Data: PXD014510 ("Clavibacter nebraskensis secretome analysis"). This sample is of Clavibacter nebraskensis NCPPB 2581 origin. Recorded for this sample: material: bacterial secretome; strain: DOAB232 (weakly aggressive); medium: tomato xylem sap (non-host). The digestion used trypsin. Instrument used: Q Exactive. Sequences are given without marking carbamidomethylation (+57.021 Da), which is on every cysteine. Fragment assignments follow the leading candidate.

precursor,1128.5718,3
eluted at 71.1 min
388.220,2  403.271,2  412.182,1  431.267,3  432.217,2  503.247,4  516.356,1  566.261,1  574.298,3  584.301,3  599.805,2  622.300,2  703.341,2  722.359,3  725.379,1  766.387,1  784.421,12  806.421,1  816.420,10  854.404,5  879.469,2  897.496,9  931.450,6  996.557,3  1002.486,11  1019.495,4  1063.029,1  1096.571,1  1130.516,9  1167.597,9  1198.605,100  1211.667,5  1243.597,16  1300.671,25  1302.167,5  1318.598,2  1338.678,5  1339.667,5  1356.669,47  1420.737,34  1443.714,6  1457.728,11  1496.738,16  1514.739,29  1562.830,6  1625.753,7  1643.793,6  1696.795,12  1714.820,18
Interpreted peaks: y4 (432.217); y6 (574.298); y7 (703.341); y8 (816.420); y9 (931.450); y10 (1002.486); y12 (1198.605); y12++ (599.805); y14 (1356.669); y15 (1457.728); y16 (1514.739); y17 (1643.793); y18 (1714.820); b7 (725.379); b11 (1096.571); b12 (1167.597); b14 (1443.714); y14-H2O (1338.678); y14-NH3 (1339.667); y16-H2O (1496.738); y17-H2O (1625.753); y18-H2O (1696.795); b9-H2O (879.469); PEGQ internal (412.182)
Interpretation: VTIPEGQTAAQAFELIAEGTGTPVADLEAAAADR - 90%
PTMs: none
Chemical formula: C146H235N39O53
Monoisotopic mass: 3382.6892 Da
Cleavages seen: 16 of 33
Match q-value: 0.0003
From protein: Endolytic murein transglycosylase (mltG, A0AAI8ZI32)
Position in protein: 196-229
Precursor neutral mass: 3382.694 Da
Residues whose order the peaks leave open: V1-Q7, T8-Q11, F13-E14, G21-T22, P23-V24, A31-R34